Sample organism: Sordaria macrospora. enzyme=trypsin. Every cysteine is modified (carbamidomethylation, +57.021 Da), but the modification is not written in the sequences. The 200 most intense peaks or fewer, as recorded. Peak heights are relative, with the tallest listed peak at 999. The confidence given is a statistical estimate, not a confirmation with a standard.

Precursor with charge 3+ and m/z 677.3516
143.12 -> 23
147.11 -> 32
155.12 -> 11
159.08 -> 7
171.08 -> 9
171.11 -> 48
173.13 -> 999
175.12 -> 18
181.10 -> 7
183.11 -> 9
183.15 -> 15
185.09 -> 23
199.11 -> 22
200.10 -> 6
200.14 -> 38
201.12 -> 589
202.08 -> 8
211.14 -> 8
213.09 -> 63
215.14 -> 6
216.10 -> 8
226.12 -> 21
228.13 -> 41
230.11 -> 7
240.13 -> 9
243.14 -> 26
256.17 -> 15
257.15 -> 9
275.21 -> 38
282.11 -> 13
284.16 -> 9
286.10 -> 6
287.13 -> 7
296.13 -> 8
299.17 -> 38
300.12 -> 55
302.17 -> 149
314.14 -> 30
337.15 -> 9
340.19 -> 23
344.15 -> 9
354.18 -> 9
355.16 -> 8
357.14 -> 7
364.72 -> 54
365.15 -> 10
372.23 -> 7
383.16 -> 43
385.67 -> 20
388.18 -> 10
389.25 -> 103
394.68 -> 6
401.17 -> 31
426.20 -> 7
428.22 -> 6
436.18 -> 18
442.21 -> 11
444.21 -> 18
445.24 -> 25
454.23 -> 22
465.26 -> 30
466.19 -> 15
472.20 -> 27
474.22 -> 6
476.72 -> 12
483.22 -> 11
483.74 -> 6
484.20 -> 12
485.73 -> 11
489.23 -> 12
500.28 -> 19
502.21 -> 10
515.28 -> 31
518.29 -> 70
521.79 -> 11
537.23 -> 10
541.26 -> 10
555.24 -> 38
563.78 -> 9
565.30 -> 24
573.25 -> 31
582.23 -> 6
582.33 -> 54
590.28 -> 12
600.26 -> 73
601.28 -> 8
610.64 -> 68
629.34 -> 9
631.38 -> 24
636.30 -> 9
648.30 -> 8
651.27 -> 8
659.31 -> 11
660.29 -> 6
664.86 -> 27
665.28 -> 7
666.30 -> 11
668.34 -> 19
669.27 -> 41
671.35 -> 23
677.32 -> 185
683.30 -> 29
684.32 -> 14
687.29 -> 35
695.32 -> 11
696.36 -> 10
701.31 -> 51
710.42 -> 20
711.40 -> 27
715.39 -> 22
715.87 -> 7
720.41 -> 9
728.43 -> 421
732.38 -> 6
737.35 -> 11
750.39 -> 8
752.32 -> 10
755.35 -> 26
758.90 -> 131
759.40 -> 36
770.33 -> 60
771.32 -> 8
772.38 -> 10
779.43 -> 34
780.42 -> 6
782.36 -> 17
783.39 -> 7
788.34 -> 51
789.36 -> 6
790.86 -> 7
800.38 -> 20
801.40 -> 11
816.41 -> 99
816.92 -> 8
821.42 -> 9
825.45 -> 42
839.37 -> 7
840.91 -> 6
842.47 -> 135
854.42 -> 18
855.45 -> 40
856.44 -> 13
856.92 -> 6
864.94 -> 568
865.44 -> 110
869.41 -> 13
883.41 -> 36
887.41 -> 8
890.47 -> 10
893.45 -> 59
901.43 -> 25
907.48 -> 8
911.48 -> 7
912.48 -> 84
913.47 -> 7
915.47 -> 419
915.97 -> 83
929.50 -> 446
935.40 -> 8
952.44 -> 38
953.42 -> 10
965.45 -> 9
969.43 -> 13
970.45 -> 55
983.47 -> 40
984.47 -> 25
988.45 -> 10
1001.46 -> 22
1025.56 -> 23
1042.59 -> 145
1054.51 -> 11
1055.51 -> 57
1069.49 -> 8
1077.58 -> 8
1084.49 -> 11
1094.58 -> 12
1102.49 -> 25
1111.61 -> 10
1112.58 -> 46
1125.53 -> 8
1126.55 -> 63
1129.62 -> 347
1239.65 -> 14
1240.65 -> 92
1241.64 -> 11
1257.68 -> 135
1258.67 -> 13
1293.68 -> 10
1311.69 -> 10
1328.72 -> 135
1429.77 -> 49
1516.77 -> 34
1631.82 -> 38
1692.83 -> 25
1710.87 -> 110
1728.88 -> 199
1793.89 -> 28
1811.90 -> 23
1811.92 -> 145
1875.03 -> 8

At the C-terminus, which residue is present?
Lysine (K)

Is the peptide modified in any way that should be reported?
No reportable modification.

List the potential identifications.
TVTPDSTAQSISNPLENKK
Est. probability: 0.99

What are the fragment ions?
y1 = 147.11 | y2 = 275.21 | y3 = 389.25 | y4 = 518.29 | y5 = 631.38 | y6 = 728.43 | y6++ = 364.72 | y7 = 842.47 | y8 = 929.50 | y8++ = 465.26 | y9 = 1042.59 | y9++ = 521.79 | y10 = 1129.62 | y11 = 1257.68 | y11++ = 629.34 | y12 = 1328.72 | y12++ = 664.86 | y13 = 1429.77 | y13++ = 715.39 | y14++ = 758.90 | y15 = 1631.82 | y15++ = 816.41 | y16 = 1728.88 | y16++ = 864.94 | y17++ = 915.47 | y17+++ = 610.64 | b2 = 201.12 | b3 = 302.17 | b6 = 601.28 | b9 = 901.43 | b10 = 988.45 | y3-NH3 = 372.23 | y4-H2O = 500.28 | y6-H2O = 710.42 | y6-NH3 = 711.40 | y7-NH3 = 825.45 | y8-NH3 = 912.48 | y9-NH3 = 1025.56 | y10-H2O = 1111.61 | y10-NH3 = 1112.58 | y11-NH3 = 1240.65 | y12-NH3 = 1311.69 | y14-NH3++ = 750.39 | y16-H2O = 1710.87 | y17-H2O = 1811.90 | b2-H2O = 183.11 | b3-H2O = 284.16 | b7-H2O = 684.32 | b8-H2O = 755.35 | b9-H2O = 883.41 | b10-H2O = 970.45 | a2 = 173.13 | precursor-H2O+++ = 671.35 | internal TP-CO = 171.11 | internal TP-H2O = 181.10 | internal PL-CO = 183.15 | internal PD-CO = 185.09 | internal TP = 199.11 | internal AQ = 200.10 | internal SN = 202.08 | internal PL = 211.14 | internal PD = 213.09 | internal QS = 216.10 | internal NK = 243.14 | internal PDS-H2O = 282.11 | internal AQS = 287.13 | internal TPD-H2O = 296.13 | internal PDS = 300.12 | internal TPD = 314.14 | internal PLE = 340.19 | internal STAQ = 388.18 | internal TPDS = 401.17 | internal PDSTA = 472.20 | internal PDSTAQ = 600.26 | y14++ iso1 = 759.40 | y15++ iso1 = 816.92 | y16++ iso1 = 865.44 | y17++ iso1 = 915.97